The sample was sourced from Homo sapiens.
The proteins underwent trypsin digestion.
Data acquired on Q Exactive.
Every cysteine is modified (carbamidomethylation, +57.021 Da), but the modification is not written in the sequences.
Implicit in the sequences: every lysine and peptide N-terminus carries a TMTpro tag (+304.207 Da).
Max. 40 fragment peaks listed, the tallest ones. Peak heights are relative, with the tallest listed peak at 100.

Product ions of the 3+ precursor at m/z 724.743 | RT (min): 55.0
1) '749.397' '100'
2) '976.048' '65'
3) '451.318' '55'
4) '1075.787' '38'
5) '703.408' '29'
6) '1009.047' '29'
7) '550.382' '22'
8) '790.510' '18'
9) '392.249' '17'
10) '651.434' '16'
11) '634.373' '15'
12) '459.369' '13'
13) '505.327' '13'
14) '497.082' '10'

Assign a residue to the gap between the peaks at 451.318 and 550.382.
The gap equals 99.064 and corresponds to valine (V), which has a residue mass of 99.068.

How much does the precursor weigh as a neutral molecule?
The m/z less the proton mass (1.00728), all multiplied by 3, is 2171.207 Da.

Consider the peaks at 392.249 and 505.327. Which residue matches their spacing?
The gap equals 113.078 and corresponds to leucine or isoleucine (L/I), which has a residue mass of 113.084.

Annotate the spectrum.
749.397,b4
451.318,y1
703.408,y9-H2O^2
550.382,y2
790.510,y4-NH3
392.249,b1
651.434,y3
634.373,b3
505.327,b2

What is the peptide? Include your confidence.
  SLEDQVEM(+15.99)LRTVK (firm, 99%)

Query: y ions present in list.
y1, y2 and y3.